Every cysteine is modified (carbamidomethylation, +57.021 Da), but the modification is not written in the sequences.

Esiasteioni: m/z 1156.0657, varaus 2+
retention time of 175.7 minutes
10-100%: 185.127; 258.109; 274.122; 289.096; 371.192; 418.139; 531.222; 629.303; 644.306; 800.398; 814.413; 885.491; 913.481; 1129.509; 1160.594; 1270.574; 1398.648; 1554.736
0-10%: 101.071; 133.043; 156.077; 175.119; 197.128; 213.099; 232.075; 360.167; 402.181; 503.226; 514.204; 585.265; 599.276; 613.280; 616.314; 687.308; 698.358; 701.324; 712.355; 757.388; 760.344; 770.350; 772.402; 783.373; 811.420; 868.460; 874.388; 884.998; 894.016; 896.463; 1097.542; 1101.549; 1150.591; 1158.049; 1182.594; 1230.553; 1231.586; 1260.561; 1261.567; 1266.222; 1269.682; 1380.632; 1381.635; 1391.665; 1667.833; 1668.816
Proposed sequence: LCQEILGVPATPGTNMPATFGH
Confidence in the match: secure
Modifications: only the fixed ones
Explained intensity: 66%
Bonds covered: 15 of 21
Source protein: Thimet oligopeptidase (THOP1, P52888)
Residues: 579-600
Residues the ladder does not order: L1-C2, P9-A10, P12-T14, P17-T19
Annotated peaks: 156.077 -> y1, 213.099 -> y2, 360.167 -> y3, 629.303 -> y6, 760.344 -> y7, 874.388 -> y8, 1129.509 -> y11, 1230.553 -> y12, 1398.648 -> y14, 1554.736 -> y16, 1667.833 -> y17, 274.122 -> b2, 402.181 -> b3, 531.222 -> b4, 644.306 -> b5, 757.388 -> b6, 814.413 -> b7, 913.481 -> b8, 1380.632 -> y14-H2O, 503.226 -> a4, 616.314 -> a5, 885.491 -> a8, 197.128 -> int VP, 258.109 -> int QE, 289.096 -> int CQ, 371.192 -> int QEI, 418.139 -> int CQE, 101.071 -> immonium Q, 133.043 -> immonium C(cam), 1381.635 -> y14-H2O iso1

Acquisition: The biological source of the sample is Homo sapiens. The study characterizes the proteome of gland-confined prostate tumors and adjacent non-malignant prostate tissue from formalin-fixed paraffin-embedded radical prostatectomy specimens. Tissue lysates were quantified against a Super-SILAC spike-in standard and fractionated by strong anion exchange; this part holds fractions from four specimens. Recorded for this sample: material: prostate tissue (FFPE); method: Super-SILAC spike-in, Q Exactive; extract: whole cell protein extract, FASP, SAX fractionated. Fragmentation type: HCD.